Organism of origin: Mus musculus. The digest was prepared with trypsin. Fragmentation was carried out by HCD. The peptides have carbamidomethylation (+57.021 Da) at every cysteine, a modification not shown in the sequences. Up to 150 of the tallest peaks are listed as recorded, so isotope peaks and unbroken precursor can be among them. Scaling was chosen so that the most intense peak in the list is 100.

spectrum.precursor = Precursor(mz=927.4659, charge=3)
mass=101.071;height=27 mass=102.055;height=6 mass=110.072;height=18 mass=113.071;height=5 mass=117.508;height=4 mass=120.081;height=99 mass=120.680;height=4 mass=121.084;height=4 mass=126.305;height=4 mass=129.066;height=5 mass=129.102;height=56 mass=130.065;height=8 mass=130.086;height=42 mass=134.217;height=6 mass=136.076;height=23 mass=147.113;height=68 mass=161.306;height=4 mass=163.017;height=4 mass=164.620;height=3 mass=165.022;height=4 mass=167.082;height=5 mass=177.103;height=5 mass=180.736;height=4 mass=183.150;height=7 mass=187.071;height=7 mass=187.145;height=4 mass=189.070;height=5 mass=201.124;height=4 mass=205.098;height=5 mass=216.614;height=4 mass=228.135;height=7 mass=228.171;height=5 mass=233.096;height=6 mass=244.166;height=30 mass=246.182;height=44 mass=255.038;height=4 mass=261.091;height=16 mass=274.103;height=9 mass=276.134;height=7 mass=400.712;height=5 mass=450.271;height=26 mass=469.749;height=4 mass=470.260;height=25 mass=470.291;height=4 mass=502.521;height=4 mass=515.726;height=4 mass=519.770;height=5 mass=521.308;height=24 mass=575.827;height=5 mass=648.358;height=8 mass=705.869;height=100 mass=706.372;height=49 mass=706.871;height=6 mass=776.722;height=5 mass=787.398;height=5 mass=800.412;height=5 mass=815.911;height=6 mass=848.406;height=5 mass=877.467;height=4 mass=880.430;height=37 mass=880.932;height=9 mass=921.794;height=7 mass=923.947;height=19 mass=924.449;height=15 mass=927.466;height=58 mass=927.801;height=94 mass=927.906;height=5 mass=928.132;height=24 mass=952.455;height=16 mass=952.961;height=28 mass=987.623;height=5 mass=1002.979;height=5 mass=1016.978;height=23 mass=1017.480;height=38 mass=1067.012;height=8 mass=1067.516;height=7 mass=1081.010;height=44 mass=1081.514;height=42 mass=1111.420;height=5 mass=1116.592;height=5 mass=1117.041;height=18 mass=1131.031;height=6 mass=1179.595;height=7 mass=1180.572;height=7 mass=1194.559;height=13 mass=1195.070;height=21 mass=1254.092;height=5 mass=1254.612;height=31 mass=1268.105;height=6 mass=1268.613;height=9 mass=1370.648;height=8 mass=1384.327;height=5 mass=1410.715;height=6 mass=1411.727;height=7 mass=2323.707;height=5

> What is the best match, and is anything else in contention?
MEVQRRPWLVDYGESGEQVAGFVK
Confidence in the match: firm, 99%
Alternatives: none

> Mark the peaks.
- 101.071: immonium Q
- 102.055: immonium E
- 120.081: immonium F
- 121.084: immonium F iso1
- 129.066: int AG
- 129.102: y1-H2O
- 130.086: y1-NH3
- 136.076: immonium Y
- 147.113: y1
- 177.103: int GF-CO
- 187.071: int GE
- 205.098: int GF
- 228.135: int VQ
- 228.171: y2-H2O
- 233.096: a2
- 246.182: y2
- 261.091: b2
- 274.103: int GES
- 276.134: int AGF
- 400.712: b6++
- 450.271: y4
- 521.308: y5
- 648.358: b10++
- 705.869: b11++
- 706.372: b11++ iso1
- 706.871: b11++ iso2
- 787.398: b12++
- 800.412: b6
- 815.911: b13++
- 877.467: y8
- 880.430: b14++
- 880.932: b14++ iso1
- 921.794: prec-NH3+++
- 923.947: b15++
- 924.449: b15++ iso1
- 927.466: prec+++
- 927.801: prec+++ iso1
- 928.132: prec+++ iso2
- 952.455: b16++
- 952.961: b16++ iso1
- 1016.978: b17++
- 1017.480: b17++ iso1
- 1081.010: b18++
- 1081.514: b18++ iso1
- 1179.595: b9-NH3
- 1194.559: b21++
- 1195.070: b21++ iso1
- 1268.105: b22++
- 1268.613: b22++ iso1
- 1370.648: y13
- 1410.715: b11
- 1411.727: b11 iso1

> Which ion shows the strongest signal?
You are looking at b11++ at m/z 705.869, which corresponds to the first 11 residues (MEVQRRPWLVD), charge 2+.

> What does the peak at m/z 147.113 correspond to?
m/z 147.113 is assigned as y1, that is, the last residue (K), charge 1+.